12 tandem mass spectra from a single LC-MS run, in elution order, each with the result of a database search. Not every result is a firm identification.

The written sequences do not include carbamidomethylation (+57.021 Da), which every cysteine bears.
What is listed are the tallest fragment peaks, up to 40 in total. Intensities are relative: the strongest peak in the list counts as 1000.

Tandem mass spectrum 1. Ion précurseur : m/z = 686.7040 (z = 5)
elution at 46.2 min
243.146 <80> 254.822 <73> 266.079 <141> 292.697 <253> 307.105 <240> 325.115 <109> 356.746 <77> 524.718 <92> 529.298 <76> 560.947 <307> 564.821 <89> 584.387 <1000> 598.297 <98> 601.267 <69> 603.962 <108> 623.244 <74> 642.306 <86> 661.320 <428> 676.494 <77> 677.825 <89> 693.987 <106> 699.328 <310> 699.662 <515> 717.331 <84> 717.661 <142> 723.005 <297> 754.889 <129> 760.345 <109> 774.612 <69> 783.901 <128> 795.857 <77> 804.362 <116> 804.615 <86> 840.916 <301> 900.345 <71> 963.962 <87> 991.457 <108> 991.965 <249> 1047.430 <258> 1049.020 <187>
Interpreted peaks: 584.387 (y5), 292.697 (y5(2+)), 356.746 (y6(2+) +K), 529.298 (y9(2+) +SEE), 564.821 (y10(2+) +A), 754.889 (y13(2+) +HNE), 840.916 (y15(2+) +N[Deamidated]G), 560.947 (y15(3+)), 603.962 (y16(3+) +E), 642.306 (y17(3+) +D), 991.457 (y18(2+) +G), 661.320 (y18(3+)), 699.328 (y19(3+) +N), 723.005 (y20(3+) +A), 1047.430 (b9), 623.244 (b11-H2O(2+)), 243.146 (internal-NK), 699.662 (y19(3+) iso1), 991.965 (y18(2+) iso1)
Putative peptide: SETENKNEDSEANGDEN[Deamidated]GHNEASEEKPALKR [tentative, 60%] or SETENKNEDSEANGDENGHN[Deamidated]EASEEKPALKR [doubtful, 15%]
Precursor neutral mass: 3428.484 Da

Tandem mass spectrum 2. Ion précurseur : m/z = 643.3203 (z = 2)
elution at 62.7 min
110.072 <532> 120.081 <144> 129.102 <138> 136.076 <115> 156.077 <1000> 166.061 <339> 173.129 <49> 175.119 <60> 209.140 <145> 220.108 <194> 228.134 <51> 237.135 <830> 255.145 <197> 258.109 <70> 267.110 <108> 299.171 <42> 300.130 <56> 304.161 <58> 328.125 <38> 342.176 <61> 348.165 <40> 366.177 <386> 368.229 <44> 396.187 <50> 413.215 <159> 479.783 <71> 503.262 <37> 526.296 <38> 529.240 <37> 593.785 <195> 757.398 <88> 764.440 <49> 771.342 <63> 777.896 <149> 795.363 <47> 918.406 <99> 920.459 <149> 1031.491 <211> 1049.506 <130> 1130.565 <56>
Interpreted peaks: 156.077 (y1 +H), 255.145 (y2 +V), 368.229 (y3 +L), 757.398 (y8), 920.459 (y9 +Y), 1049.506 (y10 +E), 593.785 (y11(2+) +H), 237.135 (b2 +VH), 366.177 (b3 +E), 529.240 (b4 +Y), 771.342 (b8), 918.406 (b9 +F), 1031.491 (b10 +L), 1130.565 (b11 +V), 348.165 (b3-H2O), 209.140 (a2), 267.110 (internal-HE), 110.072 (imm. H), 120.081 (imm. F), 136.076 (imm. Y)
Putative peptide: VHEYGGGAFLVH [confident, 99%]
Modifications: none | Formula: C60H84N16O16 | Error: +0.7 ppm | Precursor neutral mass: 1284.626 Da

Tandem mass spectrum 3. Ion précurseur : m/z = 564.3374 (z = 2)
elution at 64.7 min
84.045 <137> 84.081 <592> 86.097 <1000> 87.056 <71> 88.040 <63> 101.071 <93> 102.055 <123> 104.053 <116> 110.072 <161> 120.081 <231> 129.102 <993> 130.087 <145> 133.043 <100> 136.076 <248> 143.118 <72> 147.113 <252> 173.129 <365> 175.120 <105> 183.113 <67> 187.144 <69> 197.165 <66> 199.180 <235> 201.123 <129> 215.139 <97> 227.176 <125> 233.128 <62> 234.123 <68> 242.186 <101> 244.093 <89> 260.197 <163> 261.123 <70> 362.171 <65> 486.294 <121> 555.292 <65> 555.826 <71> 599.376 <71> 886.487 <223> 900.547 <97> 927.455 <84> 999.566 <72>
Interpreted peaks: 147.113 (y1 +K), 260.197 (y2 +L), 486.294 (y4 +PE), 599.376 (y5 +L), 886.487 (y8 +TAD), 999.566 (y9 +L), 242.186 (b2 +KL), 129.102 (y1-H2O), 130.087 (y1-NH3), 555.826 (precursor-NH3(2+)), 84.045 (imm. E-H2O), 84.081 (imm. K-NH3), 86.097 (imm. L/I), 88.040 (imm. D), 102.055 (imm. E)
Putative peptide: KLTADLPELK [confident, 99%]
Modifications: none | Formula: C51H90N12O16 | Error: +0.4 ppm | Precursor neutral mass: 1126.660 Da

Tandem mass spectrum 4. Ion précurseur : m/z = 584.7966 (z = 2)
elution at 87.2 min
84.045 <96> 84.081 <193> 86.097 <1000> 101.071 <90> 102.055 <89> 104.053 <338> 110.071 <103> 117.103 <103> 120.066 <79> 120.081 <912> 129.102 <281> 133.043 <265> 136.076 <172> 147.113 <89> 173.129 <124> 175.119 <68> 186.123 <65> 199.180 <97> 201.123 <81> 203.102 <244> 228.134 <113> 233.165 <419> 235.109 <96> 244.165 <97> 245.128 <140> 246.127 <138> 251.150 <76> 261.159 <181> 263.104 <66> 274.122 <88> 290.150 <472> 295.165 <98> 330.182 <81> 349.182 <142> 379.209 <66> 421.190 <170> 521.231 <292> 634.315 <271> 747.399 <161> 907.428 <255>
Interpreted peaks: 175.119 (y1 +R), 349.182 (y3 +SS), 521.231 (y5 +GD), 634.315 (y6 +I), 747.399 (y7 +L), 907.428 (y8 +C), 261.159 (b2 +LF), 421.190 (b3 +C), 233.165 (a2), 246.127 (internal-CL-CO), 274.122 (internal-CL), 86.097 (imm. L/I), 120.081 (imm. F), 133.043 (imm. C(cam))
Putative peptide: LFCLIGDSSR picked at isotope +1 [confident, 99%]
Modifications: only the fixed ones | Formula: C50H82N14O16S | Precursor neutral mass: 1167.579 Da (M+1 peak)

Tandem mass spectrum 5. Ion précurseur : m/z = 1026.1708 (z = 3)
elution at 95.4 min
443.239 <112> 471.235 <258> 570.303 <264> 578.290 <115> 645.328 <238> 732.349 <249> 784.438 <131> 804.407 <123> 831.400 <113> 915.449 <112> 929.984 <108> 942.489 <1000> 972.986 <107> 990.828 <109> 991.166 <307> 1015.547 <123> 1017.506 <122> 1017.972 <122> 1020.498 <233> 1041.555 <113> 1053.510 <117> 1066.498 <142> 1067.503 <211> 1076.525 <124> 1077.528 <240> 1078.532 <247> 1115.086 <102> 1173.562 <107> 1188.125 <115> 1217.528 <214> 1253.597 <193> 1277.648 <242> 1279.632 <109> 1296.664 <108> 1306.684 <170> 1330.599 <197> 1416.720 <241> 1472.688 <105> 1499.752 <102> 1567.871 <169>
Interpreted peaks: 645.328 (y7), 732.349 (y8 +S), 942.489 (y10 +PI), 1041.555 (y11 +V), 1416.720 (y14 +PFM), 929.984 (y18(2+)), 1253.597 (y24(2+)), 471.235 (b4), 570.303 (b5 +V), 1217.528 (b11), 1330.599 (b12 +I), 1017.972 (b18(2+)), 1067.503 (b19(2+) +V), 578.290 (y12-NH3(2+)), 443.239 (a4)
Putative peptide: YAVHVTCGDVDIKNSPFMVPISPAGDASK picked at isotope +1 [fairly confident, 90%]
Modifications: only the fixed ones | Formula: C135H211N35O43S2 | Precursor neutral mass: 3075.491 Da (M+1 peak)

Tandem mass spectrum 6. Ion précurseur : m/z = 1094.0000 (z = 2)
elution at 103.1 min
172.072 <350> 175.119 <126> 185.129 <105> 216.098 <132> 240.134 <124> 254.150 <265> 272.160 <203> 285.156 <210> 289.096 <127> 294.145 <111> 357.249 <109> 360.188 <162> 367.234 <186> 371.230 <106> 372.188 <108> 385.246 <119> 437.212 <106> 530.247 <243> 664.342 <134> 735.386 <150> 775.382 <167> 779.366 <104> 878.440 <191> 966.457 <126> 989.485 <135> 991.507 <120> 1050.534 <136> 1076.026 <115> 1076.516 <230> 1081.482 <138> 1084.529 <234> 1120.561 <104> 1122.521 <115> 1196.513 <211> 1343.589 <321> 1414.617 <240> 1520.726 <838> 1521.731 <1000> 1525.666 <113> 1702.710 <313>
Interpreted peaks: 735.386 (y7), 966.457 (y9 +CA), 1081.482 (y10 +D), 1196.513 (y11 +D), 1343.589 (y12 +F), 1414.617 (y13 +A), 1702.710 (y15 +CQ), 185.129 (b2 +LA), 272.160 (b3 +S), 385.246 (b4 +I), 1525.666 (y14-NH3), 254.150 (b3-H2O), 367.234 (b4-H2O), 357.249 (a4), 371.230 (internal-ASIV)
Putative peptide: LASIVCQAFDDCASTESALK picked at isotope +1 [leaning, 80%] or LASIVCQ[Deamidated]AFDDCASTESALK [doubtful, 10%]
Precursor neutral mass: 2185.985 Da (M+1 peak)

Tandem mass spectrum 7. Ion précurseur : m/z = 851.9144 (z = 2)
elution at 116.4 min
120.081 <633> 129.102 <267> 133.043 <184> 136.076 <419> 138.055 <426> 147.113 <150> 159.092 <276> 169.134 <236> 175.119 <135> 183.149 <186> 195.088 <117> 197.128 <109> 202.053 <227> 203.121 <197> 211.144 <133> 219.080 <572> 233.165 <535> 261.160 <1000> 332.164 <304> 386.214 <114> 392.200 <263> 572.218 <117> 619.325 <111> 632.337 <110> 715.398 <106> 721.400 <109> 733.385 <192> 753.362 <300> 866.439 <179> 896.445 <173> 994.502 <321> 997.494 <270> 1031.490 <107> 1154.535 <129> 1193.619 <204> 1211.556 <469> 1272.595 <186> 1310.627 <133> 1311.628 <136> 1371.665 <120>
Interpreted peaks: 147.113 (y1 +K), 753.362 (y6), 866.439 (y7 +I), 994.502 (y9 +GA), 1154.535 (y10 +C), 1211.556 (y11 +G), 1310.627 (y12 +V), 261.160 (b2 +LF), 392.200 (b3 +M), 129.102 (y1-H2O), 233.165 (a2), 120.081 (imm. F), 133.043 (imm. C(cam)), 1311.628 (y12 iso1)
Putative peptide: LFMVGCGAIGCEFLK picked at isotope +1 [confident, 99%]
Modifications: only the fixed ones | Formula: C76H120N18O20S3 | Precursor neutral mass: 1701.814 Da (M+1 peak)

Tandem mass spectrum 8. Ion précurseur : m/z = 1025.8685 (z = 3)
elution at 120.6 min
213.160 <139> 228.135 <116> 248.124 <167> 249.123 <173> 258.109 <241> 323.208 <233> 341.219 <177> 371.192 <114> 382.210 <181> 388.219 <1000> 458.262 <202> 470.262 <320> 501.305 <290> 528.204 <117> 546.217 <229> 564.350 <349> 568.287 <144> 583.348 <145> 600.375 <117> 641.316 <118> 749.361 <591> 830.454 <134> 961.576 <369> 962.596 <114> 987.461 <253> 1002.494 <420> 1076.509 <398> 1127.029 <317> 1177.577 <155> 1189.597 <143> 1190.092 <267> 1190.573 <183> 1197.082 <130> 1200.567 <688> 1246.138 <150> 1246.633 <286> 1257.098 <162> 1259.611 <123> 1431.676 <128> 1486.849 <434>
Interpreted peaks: 388.219 (y4), 501.305 (y5 +L), 600.375 (y6 +V), 830.454 (y16(2+)), 1189.597 (y22(2+)), 1246.138 (y23(2+) +I), 213.160 (b2 +LV), 341.219 (b3 +Q), 470.262 (b4 +E), 583.348 (b5 +I), 371.192 (y4-NH3), 323.208 (b3-H2O), 1190.092 (y22(2+) iso1), 1246.633 (y23(2+) iso1)
Putative peptide: LVQEIINDFNNNPTDGKFDSVIVLPSGK picked at isotope +2 [fairly confident, 85%]
Modifications: none | Formula: C137H217N35O45 | Precursor neutral mass: 3074.584 Da (M+2 peak)

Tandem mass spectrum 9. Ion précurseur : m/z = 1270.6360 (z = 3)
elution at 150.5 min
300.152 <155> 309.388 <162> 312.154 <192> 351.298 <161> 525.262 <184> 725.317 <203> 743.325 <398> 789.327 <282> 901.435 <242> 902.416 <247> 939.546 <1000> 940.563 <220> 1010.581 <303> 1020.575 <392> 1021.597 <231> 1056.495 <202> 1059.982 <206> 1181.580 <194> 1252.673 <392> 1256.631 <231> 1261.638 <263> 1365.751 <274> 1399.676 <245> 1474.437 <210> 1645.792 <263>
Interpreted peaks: 939.546 (y9), 1010.581 (y10 +A), 1252.673 (y13 +GNA), 1365.751 (y14 +L), 743.325 (b7), 725.317 (b7-H2O), 312.154 (internal-DPV)
Putative peptide: DQVGDDLPQEGTWTGFQSDPVAVLGNAAPTPVDLLGK picked at isotope +2 [tentative, 60%]
Precursor neutral mass: 3808.886 Da (M+2 peak)

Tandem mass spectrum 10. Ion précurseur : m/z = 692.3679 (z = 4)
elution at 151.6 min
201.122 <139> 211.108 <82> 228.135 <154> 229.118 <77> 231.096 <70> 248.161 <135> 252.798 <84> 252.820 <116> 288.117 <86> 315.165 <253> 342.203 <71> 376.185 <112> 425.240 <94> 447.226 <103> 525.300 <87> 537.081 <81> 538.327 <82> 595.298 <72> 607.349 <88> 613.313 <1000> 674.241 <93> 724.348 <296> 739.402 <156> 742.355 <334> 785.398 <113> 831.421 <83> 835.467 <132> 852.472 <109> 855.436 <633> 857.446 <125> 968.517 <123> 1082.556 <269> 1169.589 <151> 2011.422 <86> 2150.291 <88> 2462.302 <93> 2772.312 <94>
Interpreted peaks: 248.161 (y2 +TK), 613.313 (y5 +PHM), 742.355 (y6 +E), 855.436 (y7 +I), 968.517 (y8 +I), 1082.556 (y9 +N), 1169.589 (y10 +S), 785.398 (y14(2+)), 228.135 (b2 +IN), 315.165 (b3 +S), 525.300 (b5 +PI), 739.402 (b7 +VD), 852.472 (b8 +L), 595.298 (y5-H2O), 724.348 (y6-H2O), 211.108 (b2-NH3), 607.349 (b6-NH3), 835.467 (b8-NH3), 201.122 (internal-LS), 229.118 (internal-DL), 231.096 (internal-TE), 288.117 (internal-ETG), 342.203 (internal-DLL), 425.240 (internal-PIVD)
Putative peptide: INSPIVDLLTETGELSNIIEPHMTK picked at isotope +2 [confident, 99%]
Modifications: none | Formula: C121H202N30O41S | Precursor neutral mass: 2765.442 Da (M+2 peak)

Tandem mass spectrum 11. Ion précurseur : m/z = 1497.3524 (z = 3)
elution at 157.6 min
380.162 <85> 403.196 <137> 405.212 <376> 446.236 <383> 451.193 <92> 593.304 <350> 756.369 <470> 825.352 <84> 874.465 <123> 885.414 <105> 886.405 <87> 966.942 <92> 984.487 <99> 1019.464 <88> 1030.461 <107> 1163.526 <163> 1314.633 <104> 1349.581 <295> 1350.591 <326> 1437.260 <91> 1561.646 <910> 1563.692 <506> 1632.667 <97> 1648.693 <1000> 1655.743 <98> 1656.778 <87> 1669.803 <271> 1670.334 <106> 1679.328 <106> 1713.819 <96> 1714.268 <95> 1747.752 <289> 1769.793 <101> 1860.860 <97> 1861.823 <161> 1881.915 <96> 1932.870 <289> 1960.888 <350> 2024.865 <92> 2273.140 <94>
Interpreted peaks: 446.236 (y4), 593.304 (y5 +F), 756.369 (y6 +Y), 885.414 (y7 +E), 1163.526 (y9 +FM), 1349.581 (y11 +GE), 1561.646 (y13 +PD), 1648.693 (y14 +S), 1747.752 (y15 +V), 1860.860 (y16 +L), 1019.464 (b10-H2O), 405.212 (internal-IQY), 1350.591 (y11 iso1)
Putative peptide: VYFSAGPADEDNDYIVDHTIIQYLVSPDGEFMEYFGQNK picked at isotope +3 [tentative, 50%] or VYFSAGPADEDN[Deamidated]DYIVDHTIIQYLVSPDGEFMEYFGQNK picked at isotope +2 [doubtful, 30%] or VYFSAGPADEDNDYIVDHTIIQ[Deamidated]YLVSPDGEFMEYFGQNK picked at isotope +2 [doubtful, 5%]
Precursor neutral mass: 4489.035 Da (M+3 peak)

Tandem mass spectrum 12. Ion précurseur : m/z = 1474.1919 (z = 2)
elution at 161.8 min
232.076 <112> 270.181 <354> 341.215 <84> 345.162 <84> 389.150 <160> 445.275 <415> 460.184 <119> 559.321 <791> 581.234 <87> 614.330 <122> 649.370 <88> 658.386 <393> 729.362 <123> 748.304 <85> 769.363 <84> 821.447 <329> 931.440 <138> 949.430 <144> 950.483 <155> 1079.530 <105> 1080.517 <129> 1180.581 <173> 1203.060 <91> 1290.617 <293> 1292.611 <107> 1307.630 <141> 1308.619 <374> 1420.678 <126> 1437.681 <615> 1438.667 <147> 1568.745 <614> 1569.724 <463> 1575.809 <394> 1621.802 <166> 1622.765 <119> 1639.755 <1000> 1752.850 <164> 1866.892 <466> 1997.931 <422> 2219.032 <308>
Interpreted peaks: 445.275 (y4), 559.321 (y5 +N), 658.386 (y6 +V), 821.447 (y7 +Y), 950.483 (y8 +E), 1079.530 (y9 +E), 1180.581 (y10 +T), 1308.619 (y11 +Q), 1437.681 (y12 +E), 1568.745 (y13 +M), 1639.755 (y14 +A), 1752.850 (y15 +I), 1866.892 (y16 +N), 1997.931 (y17 +M), 270.181 (b3 +GVL), 341.215 (b4 +A), 614.330 (b6 +CL), 729.362 (b7 +D), 949.430 (b9 +GY), 1307.630 (b12 +MNI), 1290.617 (y11-H2O), 1420.678 (y12-NH3), 1622.765 (y14-NH3), 931.440 (b9-H2O), 232.076 (internal-AC), 389.150 (internal-CLD), 460.184 (internal-ACLD)
Putative peptide: GVLACLDGYMNIAMEQTEEYVNGQLK picked at isotope +1 [confident, 99%]
Modifications: only the fixed ones | Formula: C126H200N32O43S3 | Precursor neutral mass: 2946.369 Da (M+1 peak)

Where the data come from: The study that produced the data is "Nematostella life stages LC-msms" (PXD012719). Biological source: Nematostella vectensis. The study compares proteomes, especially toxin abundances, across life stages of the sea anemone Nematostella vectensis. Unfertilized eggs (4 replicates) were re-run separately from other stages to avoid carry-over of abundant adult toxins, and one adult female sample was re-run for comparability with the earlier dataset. Protease used: trypsin. How were the spectra acquired? On Q Exactive, using HCD.